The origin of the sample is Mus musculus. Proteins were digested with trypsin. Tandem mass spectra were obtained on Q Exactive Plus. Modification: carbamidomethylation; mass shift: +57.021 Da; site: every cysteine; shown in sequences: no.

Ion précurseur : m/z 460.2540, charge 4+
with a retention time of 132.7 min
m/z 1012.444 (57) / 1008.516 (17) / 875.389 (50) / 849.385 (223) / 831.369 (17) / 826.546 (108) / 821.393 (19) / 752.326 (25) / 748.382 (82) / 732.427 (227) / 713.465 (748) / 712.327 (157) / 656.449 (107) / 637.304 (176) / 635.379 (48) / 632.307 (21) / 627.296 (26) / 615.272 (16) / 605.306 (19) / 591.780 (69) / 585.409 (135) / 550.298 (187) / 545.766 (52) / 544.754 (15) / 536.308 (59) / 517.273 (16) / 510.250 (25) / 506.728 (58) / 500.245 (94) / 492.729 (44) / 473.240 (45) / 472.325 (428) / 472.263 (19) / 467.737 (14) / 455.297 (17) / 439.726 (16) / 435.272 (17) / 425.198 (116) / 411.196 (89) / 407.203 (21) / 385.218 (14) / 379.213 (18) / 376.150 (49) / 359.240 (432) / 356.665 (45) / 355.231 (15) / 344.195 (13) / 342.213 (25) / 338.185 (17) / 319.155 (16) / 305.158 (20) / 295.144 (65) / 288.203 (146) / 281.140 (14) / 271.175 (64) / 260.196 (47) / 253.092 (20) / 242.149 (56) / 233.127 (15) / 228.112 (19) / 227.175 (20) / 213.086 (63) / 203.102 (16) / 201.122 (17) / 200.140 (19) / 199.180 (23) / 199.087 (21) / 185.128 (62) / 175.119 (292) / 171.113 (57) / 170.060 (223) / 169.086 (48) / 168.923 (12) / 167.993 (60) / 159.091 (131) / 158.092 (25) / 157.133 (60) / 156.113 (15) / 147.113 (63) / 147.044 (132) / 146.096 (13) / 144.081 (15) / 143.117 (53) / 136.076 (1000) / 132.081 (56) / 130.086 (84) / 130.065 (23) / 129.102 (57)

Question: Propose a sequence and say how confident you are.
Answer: YPDIRDDHIGALLALR 0.99

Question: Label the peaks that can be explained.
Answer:
136.076,imm Y
713.465,y_7
359.240,y_3
472.325,y_4
175.119,y_1
712.327,PDIRDD internal
288.203,y_2
585.409,y_5
826.546,y_8
656.449,y_6
500.245,DIRD internal
591.780,b_10^2+
271.175,y_2-17
213.086,PD internal
185.128,AL internal
157.133,AL-28 internal
506.728,b_8^2+
1012.444,b_8
171.113,IG internal
242.149,IGA internal
143.117,IG-28 internal
875.389,b_7
376.150,b_3
627.296,b_11^2+
342.213,y_3-17
158.092,y_1-17
199.180,LL-28 internal
227.175,LL internal
253.092,DH internal
455.297,y_4-17
233.127,a_2
355.231,IGAL internal
385.218,DIR internal